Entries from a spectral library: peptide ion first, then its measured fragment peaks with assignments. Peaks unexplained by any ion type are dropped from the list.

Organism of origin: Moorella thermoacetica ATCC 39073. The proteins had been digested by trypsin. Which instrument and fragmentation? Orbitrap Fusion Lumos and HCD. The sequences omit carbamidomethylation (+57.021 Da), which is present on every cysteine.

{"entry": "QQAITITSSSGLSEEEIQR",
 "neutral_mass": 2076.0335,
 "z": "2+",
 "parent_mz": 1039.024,
 "masses": [175.119,215.138,239.114,240.098,257.125,268.166,286.177,303.177,310.150,311.135,328.162,416.263,423.236,424.219,441.248,524.286,525.267,545.303,674.339,803.396,890.425,1003.492,1030.019,1060.529,1147.559,1234.594,1321.627,1404.654,1422.670,1535.754,1636.807,1749.877,1820.914],
 "heights": [15,5,14,24,17,8,5,6,16,35,20,6,15,11,4,12,11,6,8,5,14,6,33,15,22,26,44,6,100,37,67,14,21],
 "ann": ["y1","internal IT","b2-18","b2-17","b2","internal AIT-18","internal AIT","y2","b3-18","b3-17","b3","y3","b4-18","b4-17","b4","b5-18","b5-17","y4","y5","y6","y7","y8","p-18(2+)","y9","y10","y11","y12","y13-18","y13","y14","y15","y16","y17"]}
Chance of being right: 0.99

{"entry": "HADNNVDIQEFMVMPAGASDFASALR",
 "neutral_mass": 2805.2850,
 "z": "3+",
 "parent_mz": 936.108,
 "masses": [110.071,120.081,141.103,169.097,175.119,185.129,203.067,209.104,226.119,242.150,258.108,288.204,297.154,440.204,504.233,517.307,552.216,560.239,568.753,581.796,642.284,647.317,651.283,664.380,707.813,766.312,779.401,866.434,879.397,994.497,1007.454,1065.534,1136.500,1145.575,1162.586,1275.624,1283.561,1293.639,1392.708,1414.603,1513.680,1644.710],
 "heights": [7,23,7,5,14,4,3,4,6,5,10,3,3,6,6,4,3,3,25,8,6,3,10,17,3,24,5,10,19,19,9,14,28,4,100,3,17,18,7,13,6,4],
 "ann": ["imm. H","imm. F","internal PA-28","internal PA","y1","internal AL","internal SD","b2","internal PAG","internal IQ","internal QE","y2","internal PAGA","b8(2+)","b9(2+)","y5","b5","b10-17(2+)","b10(2+)","y12(2+)","b11(2+)","y13(2+)","b6","y6","b12(2+)","b7","y7","y8","b8","y10","b9","y11","b10","y12-17","y12","y13-18","b11","y13","y14","b12","b13","b14"]}
Chance of being right: 0.90

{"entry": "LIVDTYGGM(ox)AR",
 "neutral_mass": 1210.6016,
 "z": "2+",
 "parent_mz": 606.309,
 "masses": [136.076,175.120,199.181,227.176,298.141,316.151,434.685,443.238,450.214,507.235,670.299,771.346,822.375,868.367,886.373,921.444,967.435,985.442,1034.531],
 "heights": [4,9,100,52,4,7,4,19,6,31,23,29,49,5,43,77,5,59,3],
 "ann": ["imm. Y","y1","a2","b2","internal VDT-18","internal VDT","y8-18(2+)","y5-64","y4","y5","y6","y7","y8-64","y8-18","y8","y9-64","y9-18","y9","y10-64"]}
Chance of being right: 0.99

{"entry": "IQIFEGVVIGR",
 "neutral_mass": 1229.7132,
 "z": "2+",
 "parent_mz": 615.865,
 "masses": [120.081,158.092,175.119,214.158,225.123,232.140,242.150,355.236,502.302,550.318,600.382,613.332,729.430,876.493,989.578,1100.607],
 "heights": [27,7,46,10,15,7,66,14,28,8,36,13,31,65,100,11],
 "ann": ["imm. F","y1-17","y1","a2","b2-17","y2","b2","b3","b4","y10-18(2+)","y6","b5-18","y7","y8","y9","y10-17"]}
Chance of being right: 0.99

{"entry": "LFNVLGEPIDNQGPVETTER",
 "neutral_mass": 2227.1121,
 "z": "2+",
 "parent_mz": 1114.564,
 "masses": [120.081,175.119,186.124,214.119,233.165,261.161,262.119,300.155,304.162,326.171,327.204,347.210,361.187,375.203,384.225,405.209,440.215,446.276,457.248,474.272,506.257,559.362,568.270,570.328,587.359,635.299,773.421,831.423,871.421,888.443,1016.497,1130.543,1245.571,1358.663,1437.703,1438.697,1455.710,1566.729,1584.752,1623.775,1624.745,1641.772,1754.866],
 "heights": [4,7,13,8,11,16,13,4,3,4,9,2,12,49,5,4,2,16,4,17,16,3,5,2,3,8,3,11,2,24,6,38,17,3,5,8,100,2,8,3,6,44,16],
 "ann": ["imm. F","y1","internal NV-28","internal NV","a2","b2","internal FN","internal LGE","y2","internal PID","internal NVL","a3","internal FNV","b3","internal NVLG","y3","internal PIDN","a4","b4-17","b4","y4","a5","internal PIDNQ","b5-17","b5","y5","b7","y7","y8-17","y8","y9","y10","y11","y12","y13-18","y13-18 M+1","y13","y14-18","y14","y15-18","y15-17","y15","y16"]}
Chance of being right: 0.99